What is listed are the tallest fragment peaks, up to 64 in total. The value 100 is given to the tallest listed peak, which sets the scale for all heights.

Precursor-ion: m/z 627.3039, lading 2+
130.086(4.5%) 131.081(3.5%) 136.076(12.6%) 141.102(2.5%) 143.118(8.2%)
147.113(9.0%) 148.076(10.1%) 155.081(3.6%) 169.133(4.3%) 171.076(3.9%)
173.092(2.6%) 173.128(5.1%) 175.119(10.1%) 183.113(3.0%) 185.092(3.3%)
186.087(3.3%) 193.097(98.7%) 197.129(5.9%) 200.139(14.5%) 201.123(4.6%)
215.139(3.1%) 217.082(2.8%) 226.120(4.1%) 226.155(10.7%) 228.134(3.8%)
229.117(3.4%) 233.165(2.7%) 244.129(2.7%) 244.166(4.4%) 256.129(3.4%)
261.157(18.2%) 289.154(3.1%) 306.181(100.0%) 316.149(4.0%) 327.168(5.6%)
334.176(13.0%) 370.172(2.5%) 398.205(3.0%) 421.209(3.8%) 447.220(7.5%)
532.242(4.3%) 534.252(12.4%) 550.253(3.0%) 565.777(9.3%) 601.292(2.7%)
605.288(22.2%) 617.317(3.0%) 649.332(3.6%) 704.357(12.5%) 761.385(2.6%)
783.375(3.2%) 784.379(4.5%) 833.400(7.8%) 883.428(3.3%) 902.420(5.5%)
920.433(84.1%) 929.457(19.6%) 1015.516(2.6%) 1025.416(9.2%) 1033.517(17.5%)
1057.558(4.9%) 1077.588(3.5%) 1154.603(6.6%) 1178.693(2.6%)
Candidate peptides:
1. [Carbamidomethyl]-YLSEVASGENK (85%)
Chemical formula: C53H84N14O21; Precursor mass error: -0.2 ppm; Matched intensity: 70%; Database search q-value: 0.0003; Protein match: 14-3-3 protein beta/alpha (Ywhab, Q9CQV8); Position in protein: 130-140; Taxon: Mus musculus; Measured neutral mass: 1252.593 Da; Stretches of unproven order: G8-E9
Identified fragments:
306.181,a2
193.097,a1
920.433,y9
605.288,y6
261.157,y2
1033.517,y10
334.176,b2
136.076,immonium Y
704.357,y7
534.252,y5
147.113,y1
833.400,y8
447.220,y4
902.420,y9-H2O
173.128,internal-LS-CO
201.123,internal-LS
130.086,y1-NH3
532.242,b4-H2O
316.149,internal-SEV
421.209,b3
229.117,internal-EV
183.113,internal-LS-H2O
550.253,b4
217.082,internal-SE
244.129,y2-NH3
1015.516,y10-H2O

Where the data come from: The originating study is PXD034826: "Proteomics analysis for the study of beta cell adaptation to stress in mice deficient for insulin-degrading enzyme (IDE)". In terms of species, the sample is from Mus musculus. Recorded for this sample: strain: NOD; material: pancreatic islets. enzyme=trypsin. Analysis was carried out on timsTOF. Processing: isotope clusters collapsed and converted to charge 1; other peaks left as measured.